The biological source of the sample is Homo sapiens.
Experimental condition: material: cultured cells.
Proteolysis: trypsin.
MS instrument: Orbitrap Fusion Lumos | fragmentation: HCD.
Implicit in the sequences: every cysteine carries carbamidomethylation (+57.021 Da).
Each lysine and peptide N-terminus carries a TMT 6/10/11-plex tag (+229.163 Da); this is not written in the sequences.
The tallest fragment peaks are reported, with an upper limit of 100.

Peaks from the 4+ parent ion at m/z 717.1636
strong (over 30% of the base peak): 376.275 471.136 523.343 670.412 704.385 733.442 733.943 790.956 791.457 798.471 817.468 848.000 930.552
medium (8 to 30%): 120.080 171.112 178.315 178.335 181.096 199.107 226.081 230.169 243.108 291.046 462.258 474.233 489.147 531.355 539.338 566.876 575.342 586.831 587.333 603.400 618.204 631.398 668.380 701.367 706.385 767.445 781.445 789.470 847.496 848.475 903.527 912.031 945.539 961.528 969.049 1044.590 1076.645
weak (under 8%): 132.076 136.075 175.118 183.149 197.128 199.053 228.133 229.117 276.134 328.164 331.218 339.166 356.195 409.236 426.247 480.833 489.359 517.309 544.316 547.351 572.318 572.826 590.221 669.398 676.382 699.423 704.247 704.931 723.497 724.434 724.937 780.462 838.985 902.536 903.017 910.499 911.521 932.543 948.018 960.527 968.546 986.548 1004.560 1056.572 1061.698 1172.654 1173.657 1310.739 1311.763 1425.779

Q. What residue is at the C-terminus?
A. K = lysine.

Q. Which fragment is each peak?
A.
- 376.28: y1
- 489.36: y2
- 603.40: y3
- 480.83: y4 2+
- 1061.70: y5
- 531.36: y5 2+
- 566.88: y6 2+
- 631.40: y7 2+
- 704.93: y8 2+
- 733.44: y9 2+
- 790.96: y10 2+
- 847.50: y11 2+
- 911.52: y12 2+
- 968.55: y13 2+
- 331.22: b1
- 462.26: b2
- 575.34: b3
- 704.39: b4
- 817.47: b5
- 930.55: b6
- 1044.59: b7
- 1172.65: b8
- 724.43: y9-H2O 2+
- 838.99: y11-NH3 2+
- 903.02: y12-NH3 2+
- 547.35: a3
- 789.47: a5
- 228.13: internal LN
- 229.12: internal LD
- 243.11: internal NQ
- 356.20: internal LNQ
- 120.08: imm(F)
- 230.17: tag ion
- 724.94: y9-H2O 2+ isotope
- 733.94: y9 2+ isotope
- 791.46: y10 2+ isotope
- 848.00: y11 2+ isotope
- 912.03: y12 2+ isotope
- 969.05: y13 2+ isotope
- 1173.66: b8 isotope

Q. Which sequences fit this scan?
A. TMLELLNQLDGFEATKNIK
ID confidence: high
Runners-up: none found